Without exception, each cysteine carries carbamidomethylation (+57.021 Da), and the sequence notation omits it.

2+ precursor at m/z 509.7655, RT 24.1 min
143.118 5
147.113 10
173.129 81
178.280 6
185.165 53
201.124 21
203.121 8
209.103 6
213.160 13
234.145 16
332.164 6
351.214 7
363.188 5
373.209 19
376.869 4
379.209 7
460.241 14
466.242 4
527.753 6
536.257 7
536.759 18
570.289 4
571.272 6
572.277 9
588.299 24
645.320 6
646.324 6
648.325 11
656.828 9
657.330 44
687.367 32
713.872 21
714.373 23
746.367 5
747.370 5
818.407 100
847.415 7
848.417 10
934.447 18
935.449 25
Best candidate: SIMVQSPEK (99%)
Mods: none
Chemical formula: C43H75N11O15S
Monoisotopic mass: 1017.5165 Da
Mass error: -0.0 ppm
Cleavages seen: 6 of 8
Protein match: Bifunctional 3'-5' exonuclease/ATP-dependent helicase WRN (WRN, Q14191)
Protein positions: 1128-1136
Stretches of unproven order: S1-I2, P7-E8
Assigned peaks: 818.407 [y(7)], 173.129 [a(2)], 687.367 [y(6)], 588.299 [y(5)], 201.124 [b(2)], 373.209 [y(3)], 460.241 [y(4)], 147.113 [y(1)], 571.272 [y(5)-17], 646.324 [b(6)], 332.164 [b(3)], 570.289 [y(5)-18]
Probable second peptide in the scan: VLGLAHSTTGPQESK [z=3] - 213.160 [b(2)], 234.145 [y(2)], 363.188 [y(3)], 645.320 [y(6)], 746.367 [y(7)], 847.415 [y(8)], 934.447 [y(9)]

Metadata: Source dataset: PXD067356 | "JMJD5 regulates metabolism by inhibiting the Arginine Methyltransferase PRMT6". Species in the dataset: Homo sapiens and Mus musculus. The sample: genotype: JMJD5 wild type. Enzymatic digestion was performed using trypsin. Spectra were acquired by HCD fragmentation; the instrument was Orbitrap Fusion Lumos.